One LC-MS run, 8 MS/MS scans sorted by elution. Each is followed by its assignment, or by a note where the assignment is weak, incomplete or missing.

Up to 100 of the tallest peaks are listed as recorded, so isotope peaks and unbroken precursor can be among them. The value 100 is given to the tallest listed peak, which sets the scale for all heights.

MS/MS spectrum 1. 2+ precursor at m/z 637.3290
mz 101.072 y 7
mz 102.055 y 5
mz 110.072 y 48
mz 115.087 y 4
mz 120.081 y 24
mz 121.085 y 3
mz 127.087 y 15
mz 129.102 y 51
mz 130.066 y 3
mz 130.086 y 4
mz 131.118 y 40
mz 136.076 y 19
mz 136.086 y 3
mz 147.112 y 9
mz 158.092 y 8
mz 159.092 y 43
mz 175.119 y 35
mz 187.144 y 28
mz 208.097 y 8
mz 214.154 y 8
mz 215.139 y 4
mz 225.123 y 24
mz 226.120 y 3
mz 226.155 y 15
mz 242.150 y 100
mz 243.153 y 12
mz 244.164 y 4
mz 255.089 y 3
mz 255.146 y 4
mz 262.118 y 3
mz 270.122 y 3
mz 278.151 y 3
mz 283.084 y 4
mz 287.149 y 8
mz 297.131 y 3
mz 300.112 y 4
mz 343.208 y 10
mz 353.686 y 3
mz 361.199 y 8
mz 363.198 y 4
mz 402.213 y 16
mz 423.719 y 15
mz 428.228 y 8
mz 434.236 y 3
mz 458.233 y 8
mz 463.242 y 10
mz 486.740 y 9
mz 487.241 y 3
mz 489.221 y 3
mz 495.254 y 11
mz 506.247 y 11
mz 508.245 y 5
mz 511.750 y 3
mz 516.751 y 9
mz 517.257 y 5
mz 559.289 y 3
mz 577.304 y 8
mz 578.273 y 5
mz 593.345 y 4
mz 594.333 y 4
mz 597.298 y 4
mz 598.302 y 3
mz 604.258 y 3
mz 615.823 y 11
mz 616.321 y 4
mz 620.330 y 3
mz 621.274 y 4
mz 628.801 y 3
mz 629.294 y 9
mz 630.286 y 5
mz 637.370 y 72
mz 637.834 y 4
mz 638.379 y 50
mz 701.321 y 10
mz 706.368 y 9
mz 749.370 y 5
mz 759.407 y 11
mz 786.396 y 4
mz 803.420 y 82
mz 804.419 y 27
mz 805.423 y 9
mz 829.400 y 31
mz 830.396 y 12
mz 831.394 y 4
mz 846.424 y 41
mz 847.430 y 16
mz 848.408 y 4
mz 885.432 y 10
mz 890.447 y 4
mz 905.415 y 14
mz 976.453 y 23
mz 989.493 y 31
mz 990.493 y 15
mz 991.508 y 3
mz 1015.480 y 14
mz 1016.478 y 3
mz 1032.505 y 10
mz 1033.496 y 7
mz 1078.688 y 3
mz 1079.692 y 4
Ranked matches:
  LQWPKDC(cam)K(carb)R | 65%
  LQWPK(carb)DC(cam)KR | 25%
The doubt is over which residue is modified.
Assigned peaks, assuming the first: 175.119 y1+, 506.247 y3+, 621.274 y4+, 749.370 y5+, 846.424 y6+, 423.719 y6++, 1032.505 y7+, 516.751 y7++, 242.150 b2+, 428.228 b3+, 158.092 y1-NH3+, 489.221 y3-NH3+, 604.258 y4-NH3+, 829.400 y6-NH3+, 1015.480 y7-NH3+, 508.245 y7-NH3++, 225.123 b2-NH3+, 214.154 a2+, 101.072 Q immonium, 159.092 W immonium, 243.153 b2+ isotope, 517.257 y7++ isotope, 830.396 y6-NH3+ isotope, 831.394 y6-NH3+ 2nd isotope, 847.430 y6+ isotope, 1016.478 y7-NH3+ isotope

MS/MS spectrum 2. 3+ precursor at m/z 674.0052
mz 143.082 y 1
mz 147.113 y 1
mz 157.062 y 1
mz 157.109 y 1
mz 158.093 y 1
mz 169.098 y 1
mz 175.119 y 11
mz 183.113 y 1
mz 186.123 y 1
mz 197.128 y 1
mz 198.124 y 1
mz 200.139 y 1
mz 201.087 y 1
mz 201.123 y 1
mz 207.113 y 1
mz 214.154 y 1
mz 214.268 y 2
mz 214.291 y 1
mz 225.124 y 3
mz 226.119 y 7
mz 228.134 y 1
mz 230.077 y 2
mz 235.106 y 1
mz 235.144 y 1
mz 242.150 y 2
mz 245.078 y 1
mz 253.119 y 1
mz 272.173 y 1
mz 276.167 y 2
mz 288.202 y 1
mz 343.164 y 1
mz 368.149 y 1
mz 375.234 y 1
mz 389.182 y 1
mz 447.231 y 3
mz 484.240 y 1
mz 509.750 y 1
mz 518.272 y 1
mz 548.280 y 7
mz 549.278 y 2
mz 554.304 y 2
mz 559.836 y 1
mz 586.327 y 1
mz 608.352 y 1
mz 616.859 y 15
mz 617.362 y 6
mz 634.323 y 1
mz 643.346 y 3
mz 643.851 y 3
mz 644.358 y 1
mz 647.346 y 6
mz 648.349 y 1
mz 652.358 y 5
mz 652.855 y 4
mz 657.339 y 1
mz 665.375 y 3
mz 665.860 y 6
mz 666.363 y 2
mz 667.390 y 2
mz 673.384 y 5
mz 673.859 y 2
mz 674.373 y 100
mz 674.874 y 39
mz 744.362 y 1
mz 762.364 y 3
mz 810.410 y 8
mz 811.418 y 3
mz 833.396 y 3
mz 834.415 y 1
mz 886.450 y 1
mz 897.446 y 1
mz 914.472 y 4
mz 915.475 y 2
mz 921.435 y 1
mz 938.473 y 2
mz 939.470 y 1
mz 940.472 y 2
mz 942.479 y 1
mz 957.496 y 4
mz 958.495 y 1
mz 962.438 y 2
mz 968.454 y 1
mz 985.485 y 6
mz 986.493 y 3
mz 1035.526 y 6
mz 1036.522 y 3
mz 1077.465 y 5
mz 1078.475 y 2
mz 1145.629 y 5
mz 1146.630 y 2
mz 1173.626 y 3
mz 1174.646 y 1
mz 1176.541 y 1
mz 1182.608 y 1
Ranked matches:
  RPK(carb)EIC(cam)SAPQYVTGGASR | 85%
Precursor mass error: -0.9 ppm
Share of listed intensity explained: 22%
Protein: Calpain catalytic domain-containing protein (DPMN_099114, A0A9D4LEW5)
Assigned peaks: 175.119 y1+, 447.231 y5+, 548.280 y6+, 647.346 y7+, 810.410 y8+, 938.473 y9+, 1035.526 y10+, 554.304 b4+, 667.390 b5+, 985.485 b8+, 157.109 y1-H2O+, 158.093 y1-NH3+, 921.435 y9-NH3+, 509.750 y10-NH3++, 968.454 b8-NH3+, 484.240 b8-H2O++, 957.496 a8+, 389.182 int. PQY, 549.278 y6+ isotope, 648.349 y7+ isotope, 811.418 y8+ isotope, 939.470 y9+ isotope, 958.495 a8+ isotope, 986.493 b8+ isotope, 1036.522 y10+ isotope

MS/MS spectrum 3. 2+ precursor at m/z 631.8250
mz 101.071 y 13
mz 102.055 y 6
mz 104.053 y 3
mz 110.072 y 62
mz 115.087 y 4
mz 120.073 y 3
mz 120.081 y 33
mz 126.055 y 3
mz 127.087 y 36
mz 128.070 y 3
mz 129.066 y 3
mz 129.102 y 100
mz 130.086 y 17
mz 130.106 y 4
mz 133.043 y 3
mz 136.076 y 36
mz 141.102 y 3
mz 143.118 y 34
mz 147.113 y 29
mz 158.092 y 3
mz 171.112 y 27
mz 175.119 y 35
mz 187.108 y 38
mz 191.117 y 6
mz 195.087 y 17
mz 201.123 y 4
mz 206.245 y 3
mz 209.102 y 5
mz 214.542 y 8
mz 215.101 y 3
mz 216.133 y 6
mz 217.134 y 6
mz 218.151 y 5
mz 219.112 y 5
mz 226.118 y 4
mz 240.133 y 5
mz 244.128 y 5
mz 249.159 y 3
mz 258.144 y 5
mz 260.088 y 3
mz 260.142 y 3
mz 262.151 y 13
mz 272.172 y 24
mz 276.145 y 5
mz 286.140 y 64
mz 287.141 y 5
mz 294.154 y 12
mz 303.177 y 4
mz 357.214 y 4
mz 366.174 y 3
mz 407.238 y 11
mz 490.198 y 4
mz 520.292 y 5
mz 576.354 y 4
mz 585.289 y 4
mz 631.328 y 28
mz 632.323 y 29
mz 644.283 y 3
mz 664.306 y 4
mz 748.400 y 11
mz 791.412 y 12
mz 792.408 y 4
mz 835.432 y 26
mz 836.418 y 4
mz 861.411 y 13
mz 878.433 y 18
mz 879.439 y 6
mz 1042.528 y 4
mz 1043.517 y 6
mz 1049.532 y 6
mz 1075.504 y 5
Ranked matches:
  VADVSGDVMK(carb)AK | 85%
Precursor mass error: +1.4 ppm
Share of listed intensity explained: 40%
Protein: Staphylococcal nuclease domain-containing protein 1 (DPMN_051193, A0A9D4CJC2)
Assigned peaks: 147.113 y1+, 218.151 y2+, 520.292 y4+, 791.412 y7+, 878.433 y8+, 171.112 b2+, 286.140 b3+, 644.283 b7+, 129.102 y1-H2O+, 130.086 y1-NH3+, 201.123 y2-NH3+, 861.411 y8-NH3+, 1075.504 y10-NH3+, 143.118 a2+, 258.144 a3+, 226.118 int. VSG-H2O, 244.128 int. VSG, 260.088 int. SGD, 104.053 M immonium, 130.106 y1-H2O+ isotope, 287.141 b3+ isotope, 879.439 y8+ isotope

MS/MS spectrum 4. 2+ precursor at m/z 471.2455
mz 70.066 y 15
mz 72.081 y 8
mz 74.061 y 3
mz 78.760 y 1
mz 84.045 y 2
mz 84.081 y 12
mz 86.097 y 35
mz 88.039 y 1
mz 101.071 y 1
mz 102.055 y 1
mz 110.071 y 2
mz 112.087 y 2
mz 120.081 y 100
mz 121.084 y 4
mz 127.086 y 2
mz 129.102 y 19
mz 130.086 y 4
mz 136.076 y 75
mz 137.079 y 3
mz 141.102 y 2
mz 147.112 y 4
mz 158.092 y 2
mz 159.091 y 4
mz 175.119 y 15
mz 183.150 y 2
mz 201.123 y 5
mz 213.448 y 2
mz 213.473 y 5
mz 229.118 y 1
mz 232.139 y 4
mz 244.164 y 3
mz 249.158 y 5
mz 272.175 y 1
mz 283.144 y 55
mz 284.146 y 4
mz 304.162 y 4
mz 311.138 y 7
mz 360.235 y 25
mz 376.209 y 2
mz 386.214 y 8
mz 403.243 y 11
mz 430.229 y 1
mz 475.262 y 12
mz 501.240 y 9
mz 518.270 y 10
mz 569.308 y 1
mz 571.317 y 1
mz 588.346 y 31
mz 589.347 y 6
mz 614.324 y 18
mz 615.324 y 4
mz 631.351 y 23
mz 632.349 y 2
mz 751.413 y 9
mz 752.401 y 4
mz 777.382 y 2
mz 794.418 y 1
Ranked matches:
  FYLDK(carb)GR | 85%
Precursor mass error: -0.2 ppm
Share of listed intensity explained: 67%
Protein: VWFA domain-containing protein (DPMN_143807, A0A9D4JKC9)
Assigned peaks: 175.119 y1+, 232.139 y2+, 403.243 y3+, 518.270 y4+, 631.351 y5+, 794.418 y6+, 311.138 b2+, 158.092 y1-NH3+, 386.214 y3-NH3+, 501.240 y4-NH3+, 614.324 y5-NH3+, 777.382 y6-NH3+, 283.144 a2+, 201.123 int. LD-CO, 229.118 int. LD, 86.097 L/I immonium, 88.039 D immonium, 112.087 R-NH3 immonium, 120.081 F immonium, 136.076 Y immonium, 121.084 F immonium isotope, 137.079 Y immonium isotope, 284.146 a2+ isotope, 615.324 y5-NH3+ isotope, 632.349 y5+ isotope

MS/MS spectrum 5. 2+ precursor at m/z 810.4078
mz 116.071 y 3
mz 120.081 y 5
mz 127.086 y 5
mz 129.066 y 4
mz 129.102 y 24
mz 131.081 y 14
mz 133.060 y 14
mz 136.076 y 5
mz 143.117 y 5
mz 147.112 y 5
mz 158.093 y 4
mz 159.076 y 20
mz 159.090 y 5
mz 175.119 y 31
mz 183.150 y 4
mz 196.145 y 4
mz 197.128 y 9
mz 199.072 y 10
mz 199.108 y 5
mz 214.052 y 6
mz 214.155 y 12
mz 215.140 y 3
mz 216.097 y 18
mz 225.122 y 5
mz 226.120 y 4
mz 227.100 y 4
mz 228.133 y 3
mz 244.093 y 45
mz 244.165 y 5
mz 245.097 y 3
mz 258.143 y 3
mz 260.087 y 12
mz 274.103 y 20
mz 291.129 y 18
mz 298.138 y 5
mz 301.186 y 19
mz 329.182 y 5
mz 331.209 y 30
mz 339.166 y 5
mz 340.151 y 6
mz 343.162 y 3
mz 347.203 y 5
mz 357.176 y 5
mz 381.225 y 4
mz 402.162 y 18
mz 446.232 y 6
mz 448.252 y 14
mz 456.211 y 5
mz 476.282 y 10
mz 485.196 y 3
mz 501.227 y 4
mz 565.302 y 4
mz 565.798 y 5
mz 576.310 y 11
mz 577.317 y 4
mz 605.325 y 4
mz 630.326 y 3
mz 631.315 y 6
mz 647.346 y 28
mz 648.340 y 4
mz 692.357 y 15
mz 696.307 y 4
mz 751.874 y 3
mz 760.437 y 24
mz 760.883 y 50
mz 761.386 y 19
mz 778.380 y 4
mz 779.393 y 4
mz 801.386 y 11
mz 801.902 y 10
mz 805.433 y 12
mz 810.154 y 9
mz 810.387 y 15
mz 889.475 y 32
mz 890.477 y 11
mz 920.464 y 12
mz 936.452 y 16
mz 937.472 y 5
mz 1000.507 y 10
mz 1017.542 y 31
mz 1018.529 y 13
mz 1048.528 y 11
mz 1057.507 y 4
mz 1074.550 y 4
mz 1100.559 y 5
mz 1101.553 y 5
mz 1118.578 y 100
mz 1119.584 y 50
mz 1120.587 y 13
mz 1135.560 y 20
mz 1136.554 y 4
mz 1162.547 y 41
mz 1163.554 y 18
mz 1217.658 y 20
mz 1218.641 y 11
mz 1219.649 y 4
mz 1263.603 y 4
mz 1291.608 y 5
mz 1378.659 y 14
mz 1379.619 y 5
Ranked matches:
  SADQVTQELAQTTAR via the M+1 peak | 99%
Share of listed intensity explained: 39%
Protein: Huntingtin interacting protein 1 (DPMN_011321, A0A9D4N3U3)
Assigned peaks: 175.119 y1+, 347.203 y3+, 448.252 y4+, 576.310 y5+, 647.346 y6+, 760.437 y7+, 889.475 y8+, 1118.578 y10+, 1217.658 y11+, 159.076 b2+, 274.103 b3+, 402.162 b4+, 501.227 b5+, 158.093 y1-NH3+, 630.326 y6-NH3+, 1000.507 y9-NH3+, 1100.559 y10-H2O+, 1101.553 y10-NH3+, 131.081 a2+, 801.386 precursor-NH3++, 329.182 int. QVT, 343.162 int. DQV, 577.317 y5+ isotope, 890.477 y8+ isotope, 1119.584 y10+ isotope, 1120.587 y10+ 2nd isotope

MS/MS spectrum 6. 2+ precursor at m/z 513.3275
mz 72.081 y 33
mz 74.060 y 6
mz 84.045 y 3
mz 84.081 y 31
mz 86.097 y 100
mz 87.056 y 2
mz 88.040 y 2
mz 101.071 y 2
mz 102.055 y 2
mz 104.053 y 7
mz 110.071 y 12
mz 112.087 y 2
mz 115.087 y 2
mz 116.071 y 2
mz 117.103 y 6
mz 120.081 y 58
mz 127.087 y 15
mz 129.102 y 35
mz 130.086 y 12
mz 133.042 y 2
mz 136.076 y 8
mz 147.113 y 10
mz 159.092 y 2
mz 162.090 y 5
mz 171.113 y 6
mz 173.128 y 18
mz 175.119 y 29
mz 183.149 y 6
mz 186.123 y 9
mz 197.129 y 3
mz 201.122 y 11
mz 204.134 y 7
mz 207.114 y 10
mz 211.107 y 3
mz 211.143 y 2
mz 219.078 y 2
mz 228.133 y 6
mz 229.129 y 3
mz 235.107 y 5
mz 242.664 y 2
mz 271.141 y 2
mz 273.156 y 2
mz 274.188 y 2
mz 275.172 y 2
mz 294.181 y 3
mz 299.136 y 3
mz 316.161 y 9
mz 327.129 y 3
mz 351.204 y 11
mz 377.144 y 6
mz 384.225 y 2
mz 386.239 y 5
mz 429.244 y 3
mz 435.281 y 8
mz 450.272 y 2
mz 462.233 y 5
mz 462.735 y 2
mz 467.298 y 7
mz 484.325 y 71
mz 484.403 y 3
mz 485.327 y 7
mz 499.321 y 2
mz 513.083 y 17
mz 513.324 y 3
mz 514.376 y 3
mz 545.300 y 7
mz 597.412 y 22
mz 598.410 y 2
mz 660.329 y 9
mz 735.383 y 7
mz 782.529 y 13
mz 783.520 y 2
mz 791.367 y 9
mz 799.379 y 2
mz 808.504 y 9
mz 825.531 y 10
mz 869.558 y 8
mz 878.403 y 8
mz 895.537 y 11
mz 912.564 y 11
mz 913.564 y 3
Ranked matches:
  ISGK(carb)IPLVR | 90%
Precursor mass error: +1.1 ppm
Share of listed intensity explained: 47%
Protein: Calpain catalytic domain-containing protein (DPMN_099114, A0A9D4LEW5)
Assigned peaks: 175.119 y1+, 274.188 y2+, 484.325 y4+, 242.664 y4++, 597.412 y5+, 825.531 y7+, 912.564 y8+, 201.122 b2+, 429.244 b4+, 467.298 y4-NH3+, 808.504 y7-NH3+, 895.537 y8-NH3+, 173.128 a2+, 513.324 precursor++, 183.149 int. IP-CO, 211.143 int. IP, 229.129 int. GK(carb), 316.161 int. SGK(carb), 72.081 V immonium, 86.097 L/I immonium, 112.087 R-NH3 immonium, 485.327 y4+ isotope, 598.410 y5+ isotope, 913.564 y8+ isotope

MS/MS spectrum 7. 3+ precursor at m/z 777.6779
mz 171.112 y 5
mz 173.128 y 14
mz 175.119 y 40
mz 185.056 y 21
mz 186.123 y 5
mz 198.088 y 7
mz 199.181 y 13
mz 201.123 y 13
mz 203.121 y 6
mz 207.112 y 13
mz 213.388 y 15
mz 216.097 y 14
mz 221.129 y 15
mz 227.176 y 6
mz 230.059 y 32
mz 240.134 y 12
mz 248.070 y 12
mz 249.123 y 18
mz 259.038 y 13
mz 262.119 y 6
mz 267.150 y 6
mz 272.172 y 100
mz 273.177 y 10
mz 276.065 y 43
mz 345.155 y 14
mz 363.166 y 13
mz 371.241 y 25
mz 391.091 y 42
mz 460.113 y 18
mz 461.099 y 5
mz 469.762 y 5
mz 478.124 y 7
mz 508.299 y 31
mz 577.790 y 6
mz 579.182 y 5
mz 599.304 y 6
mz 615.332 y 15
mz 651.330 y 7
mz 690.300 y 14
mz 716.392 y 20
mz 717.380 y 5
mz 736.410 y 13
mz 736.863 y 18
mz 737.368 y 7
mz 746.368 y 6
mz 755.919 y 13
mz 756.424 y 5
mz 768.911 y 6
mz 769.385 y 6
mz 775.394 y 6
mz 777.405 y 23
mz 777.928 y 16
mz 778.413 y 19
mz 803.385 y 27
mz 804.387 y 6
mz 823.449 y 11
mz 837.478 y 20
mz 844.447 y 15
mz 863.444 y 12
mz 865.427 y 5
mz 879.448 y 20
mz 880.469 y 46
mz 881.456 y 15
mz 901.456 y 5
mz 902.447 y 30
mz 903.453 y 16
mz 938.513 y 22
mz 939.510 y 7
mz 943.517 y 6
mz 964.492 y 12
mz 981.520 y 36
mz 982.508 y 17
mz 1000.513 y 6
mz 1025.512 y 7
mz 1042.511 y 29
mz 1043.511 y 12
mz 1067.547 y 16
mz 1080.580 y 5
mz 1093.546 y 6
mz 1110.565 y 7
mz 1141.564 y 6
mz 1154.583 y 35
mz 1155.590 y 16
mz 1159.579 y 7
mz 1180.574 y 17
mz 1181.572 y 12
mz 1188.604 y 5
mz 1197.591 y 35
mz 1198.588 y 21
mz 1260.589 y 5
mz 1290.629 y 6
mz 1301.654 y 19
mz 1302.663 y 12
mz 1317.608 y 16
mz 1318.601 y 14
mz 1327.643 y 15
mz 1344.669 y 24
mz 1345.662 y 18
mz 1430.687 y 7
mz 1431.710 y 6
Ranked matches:
  C(cam)DDSFNTFFSETGSGK(carb)HVPR | 90%
Precursor mass error: +4.1 ppm
Share of listed intensity explained: 46%
Protein: Tubulin alpha chain (DPMN_058801, A0A9D4C2S2)
Assigned peaks: 175.119 y1+, 272.172 y2+, 371.241 y3+, 186.123 y3++, 508.299 y4+, 823.449 y7+, 880.469 y8+, 981.520 y9+, 1110.565 y10+, 1197.591 y11+, 599.304 y11++, 1344.669 y12+, 746.368 y13++, 276.065 b2+, 391.091 b3+, 478.124 b4+, 863.444 y8-NH3+, 964.492 y9-NH3+, 1093.546 y10-NH3+, 1180.574 y11-NH3+, 1327.643 y12-NH3+, 460.113 b4-H2O+, 248.070 a2+, 198.088 int. NT-H2O, 216.097 int. NT, 221.129 int. TF-CO, 249.123 int. TF, 262.119 int. FN, 345.155 int. FNT-H2O, 363.166 int. FNT, 273.177 y2+ isotope, 1181.572 y11-NH3+ isotope, 1198.588 y11+ isotope, 1345.662 y12+ isotope

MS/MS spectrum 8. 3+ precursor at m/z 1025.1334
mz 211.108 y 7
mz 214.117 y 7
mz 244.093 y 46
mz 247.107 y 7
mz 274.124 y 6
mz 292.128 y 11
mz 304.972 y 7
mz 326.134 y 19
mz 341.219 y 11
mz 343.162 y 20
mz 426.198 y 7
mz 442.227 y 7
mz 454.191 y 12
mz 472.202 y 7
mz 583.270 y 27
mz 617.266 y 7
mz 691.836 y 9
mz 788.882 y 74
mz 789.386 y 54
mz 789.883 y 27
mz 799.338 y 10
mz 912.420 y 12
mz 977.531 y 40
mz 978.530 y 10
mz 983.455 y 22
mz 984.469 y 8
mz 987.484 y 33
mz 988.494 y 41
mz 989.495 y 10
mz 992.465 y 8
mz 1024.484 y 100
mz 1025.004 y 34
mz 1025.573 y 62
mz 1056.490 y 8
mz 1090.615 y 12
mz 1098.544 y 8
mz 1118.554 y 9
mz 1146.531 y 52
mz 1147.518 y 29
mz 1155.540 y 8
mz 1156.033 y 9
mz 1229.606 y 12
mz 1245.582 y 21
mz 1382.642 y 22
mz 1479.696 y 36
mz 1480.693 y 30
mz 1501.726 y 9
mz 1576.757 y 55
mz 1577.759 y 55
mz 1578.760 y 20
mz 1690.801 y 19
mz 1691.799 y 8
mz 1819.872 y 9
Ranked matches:
  EVDQYQGAAQYENPPHVYALTDNMYR via the M+1 peak | 98%
Share of listed intensity explained: 59%
Protein: Uncharacterized protein (DPMN_114026, A0A9D4KJ51)
Assigned peaks: 583.270 y4+, 799.338 y6+, 912.420 y7+, 983.455 y8+, 1146.531 y9+, 1245.582 y10+, 1382.642 y11+, 691.836 y11++, 1479.696 y12+, 1576.757 y13+, 788.882 y13++, 1690.801 y14+, 1819.872 y15+, 1155.540 y20++, 472.202 b4+, 211.108 b2-H2O+, 326.134 b3-H2O+, 454.191 b4-H2O+, 617.266 b5-H2O+, 244.093 int. DQ, 292.128 int. QY, 343.162 int. VDQ, 789.386 y13++ isotope, 789.883 y13++ 2nd isotope, 1156.033 y20++ isotope, 1480.693 y12+ isotope, 1577.759 y13+ isotope, 1578.760 y13+ 2nd isotope, 1691.799 y14+ isotope

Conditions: The sample analysed here came from Dreissena polymorpha. For digestion, trypsin was used. Measured on Q Exactive HF.